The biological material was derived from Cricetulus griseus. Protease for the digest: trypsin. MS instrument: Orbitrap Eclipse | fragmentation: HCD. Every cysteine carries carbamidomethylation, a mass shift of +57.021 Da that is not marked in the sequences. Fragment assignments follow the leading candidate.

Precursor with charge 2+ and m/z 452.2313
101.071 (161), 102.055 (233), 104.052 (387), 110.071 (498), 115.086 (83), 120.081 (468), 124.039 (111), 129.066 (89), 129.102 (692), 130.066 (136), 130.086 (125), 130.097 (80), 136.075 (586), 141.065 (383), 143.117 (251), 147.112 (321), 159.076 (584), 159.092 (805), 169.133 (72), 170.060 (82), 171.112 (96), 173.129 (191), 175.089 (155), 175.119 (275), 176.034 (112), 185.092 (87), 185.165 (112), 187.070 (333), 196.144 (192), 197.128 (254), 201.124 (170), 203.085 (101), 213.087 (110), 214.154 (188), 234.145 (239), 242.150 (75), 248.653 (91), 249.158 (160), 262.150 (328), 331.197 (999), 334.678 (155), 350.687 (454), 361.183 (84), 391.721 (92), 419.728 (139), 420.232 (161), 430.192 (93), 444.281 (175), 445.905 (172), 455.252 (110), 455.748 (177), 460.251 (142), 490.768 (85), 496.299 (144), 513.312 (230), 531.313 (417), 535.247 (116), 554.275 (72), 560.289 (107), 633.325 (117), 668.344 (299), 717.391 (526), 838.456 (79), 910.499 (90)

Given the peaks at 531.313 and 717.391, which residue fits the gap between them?
Subtraction gives 186.078, which matches the residue mass of tryptophan (W) (186.079).

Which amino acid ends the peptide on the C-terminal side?
That is lysine (K).

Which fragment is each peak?
331.197 is y3 | 159.092 is imm(W) | 129.102 is y1-H2O | 159.076 is a2 | 717.391 is y6 | 350.687 is y6-NH3^2 | 531.313 is y5 | 187.070 is b2 | 147.112 is y1 | 234.145 is y2 | 102.055 is imm(E) | 444.281 is y4 | 130.086 is y1-NH3

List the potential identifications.
GEWSLPSK 99%

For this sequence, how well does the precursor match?
The calculated value is m/z 452.2322, and the resulting error is -1.9 ppm.

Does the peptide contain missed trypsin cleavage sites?
Zero.